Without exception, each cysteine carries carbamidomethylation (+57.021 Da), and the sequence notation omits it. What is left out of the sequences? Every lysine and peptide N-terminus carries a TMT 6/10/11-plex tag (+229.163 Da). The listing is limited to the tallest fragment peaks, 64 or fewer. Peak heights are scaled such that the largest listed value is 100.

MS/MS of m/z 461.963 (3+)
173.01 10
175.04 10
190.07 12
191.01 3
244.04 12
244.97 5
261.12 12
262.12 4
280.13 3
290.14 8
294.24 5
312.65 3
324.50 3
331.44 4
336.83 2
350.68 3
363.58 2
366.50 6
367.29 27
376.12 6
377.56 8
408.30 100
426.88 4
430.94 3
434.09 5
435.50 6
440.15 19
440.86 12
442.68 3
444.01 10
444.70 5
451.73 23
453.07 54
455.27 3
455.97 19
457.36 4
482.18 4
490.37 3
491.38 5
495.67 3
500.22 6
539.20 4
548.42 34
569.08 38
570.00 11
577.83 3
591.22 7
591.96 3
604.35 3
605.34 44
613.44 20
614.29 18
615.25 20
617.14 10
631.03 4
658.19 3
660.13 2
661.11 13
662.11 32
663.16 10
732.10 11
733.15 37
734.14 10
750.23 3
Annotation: {"y1": 175.04, "y4": 482.18, "y5": 569.08, "b3(2+)": 408.30, "b4(2+)": 451.73, "b7(2+)": 605.34, "y3-18": 367.29, "parent-18(3+)": 455.97, "y5+i": 570.00}
Leading candidate: KIDSPPIR
How sure: 98%
PTMs: only the fixed ones
Elemental formula: C57[13C]8H112N14[15N]2O16
Share of listed intensity explained: 35%
Bonds covered: 3 of 7
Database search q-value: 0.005
Order taken from the database: K1-D3, P5-I7

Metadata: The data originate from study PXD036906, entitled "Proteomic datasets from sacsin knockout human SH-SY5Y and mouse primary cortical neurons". Species sampled: Mus musculus. The protease here was trypsin. Fragmentation: CID. Fragment tolerance: 0.5 m/z.